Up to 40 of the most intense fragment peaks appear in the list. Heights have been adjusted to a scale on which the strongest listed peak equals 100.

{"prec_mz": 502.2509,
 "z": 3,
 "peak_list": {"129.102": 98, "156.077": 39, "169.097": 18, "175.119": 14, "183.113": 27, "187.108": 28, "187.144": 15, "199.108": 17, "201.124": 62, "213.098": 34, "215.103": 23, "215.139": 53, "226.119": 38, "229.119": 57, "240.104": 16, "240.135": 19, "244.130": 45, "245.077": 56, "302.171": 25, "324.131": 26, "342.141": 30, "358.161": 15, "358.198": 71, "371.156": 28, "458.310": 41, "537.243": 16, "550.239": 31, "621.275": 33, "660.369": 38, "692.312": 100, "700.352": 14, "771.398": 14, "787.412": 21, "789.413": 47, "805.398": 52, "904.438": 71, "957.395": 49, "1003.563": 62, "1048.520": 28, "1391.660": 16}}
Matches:
  LDEVDKIAAAHEGH - 0.99
Formula: C64H101N19O23 | Calculated monoisotopic mass: 1503.7318 Da | Share of listed intensity explained: 37% | Bonds covered: 12 of 13 | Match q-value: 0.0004 | Protein match: ATP-dependent Clp protease ATP-binding subunit clpX-like, mitochondrial (CELE_D2030.2, P90788) | Protein positions: 328-341 | Organism: Caenorhabditis elegans | Observed mass: 1503.731 Da | Cleavage: one end was not made by the enzyme
What each peak is:
ion	m/z
y1	156.08
a2	201.12
y2	213.10
b2	229.12
y4++	240.10
y3-H2O	324.13
y3	342.14
b3	358.16
y5	550.24
y6	621.28
y7	692.31
b6	700.35
y8	805.40
y10	1048.52
y13	1391.66

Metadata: This sample is of Caenorhabditis elegans origin. Experimental condition: strain: syp-4::ha(ie29); gfp::cosa-1(meIs8); genotype: HA-tagged SYP-4, GFP-tagged COSA-1; material: meiotic nuclei from germline; time: young adult (48 hours after L1); medium: peptone-enriched nematode growth medium with E. coli OP50; treatment: bait: anti-HA antibody (SYP-4::HA); extract: anti-HA immunoprecipitation, in-gel digestion. The peptides come from proteins digested with chymotrypsin.